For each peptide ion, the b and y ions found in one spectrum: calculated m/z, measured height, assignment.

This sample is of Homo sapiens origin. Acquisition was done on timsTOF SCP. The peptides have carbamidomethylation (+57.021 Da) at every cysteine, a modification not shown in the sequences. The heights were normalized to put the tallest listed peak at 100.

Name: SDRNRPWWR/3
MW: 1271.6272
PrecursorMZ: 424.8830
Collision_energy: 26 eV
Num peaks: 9
322.669 100 y4^2
359.167 44 b3
361.198 76 y2
456.725 92 b7^2
457.741 9 y6^2
473.210 61 b4
547.278 58 y3
549.765 69 b8^2
644.330 39 y4

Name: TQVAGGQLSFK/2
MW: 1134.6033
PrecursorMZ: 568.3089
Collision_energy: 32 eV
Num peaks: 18
230.114 26 b2
294.181 27 y2
329.182 25 b3
381.213 35 y3
400.219 12 b4
457.241 8 b5
494.297 25 y4
514.262 5 b6
622.356 11 y5
642.321 4 b7
679.377 17 y6
736.399 44 y7
755.405 5 b8
807.436 100 y8
842.437 3 b9
906.504 65 y9
989.505 3 b10
1034.563 6 y10

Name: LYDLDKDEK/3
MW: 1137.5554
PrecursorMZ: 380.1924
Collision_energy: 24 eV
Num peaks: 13
276.155 60 y2
317.656 100 y5^2
374.198 77 y6^2
391.182 47 y3
392.182 59 b3
431.711 53 y7^2
513.243 46 y8^2
519.277 47 y4
634.304 22 y5
747.388 35 y6
748.388 45 b6
862.415 35 y7
863.415 32 b7

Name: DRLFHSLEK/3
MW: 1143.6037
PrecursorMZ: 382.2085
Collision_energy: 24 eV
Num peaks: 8
272.135 39 b2
335.177 100 b5^2
378.693 92 b6^2
380.703 15 y6^2
385.219 53 b3
476.271 25 y4
499.756 30 b8^2
532.288 70 b4

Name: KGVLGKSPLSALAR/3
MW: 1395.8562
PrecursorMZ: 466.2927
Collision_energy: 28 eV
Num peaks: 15
285.192 62 b3
359.240 100 y3
364.227 98 y7^2
384.242 71 b8^2
398.276 75 b4
430.277 49 y4
455.298 28 b5
517.309 82 y5
583.393 49 b6
630.393 60 y6
670.425 85 b7
727.446 51 y7
814.478 37 y8
942.573 52 y9
999.595 43 y10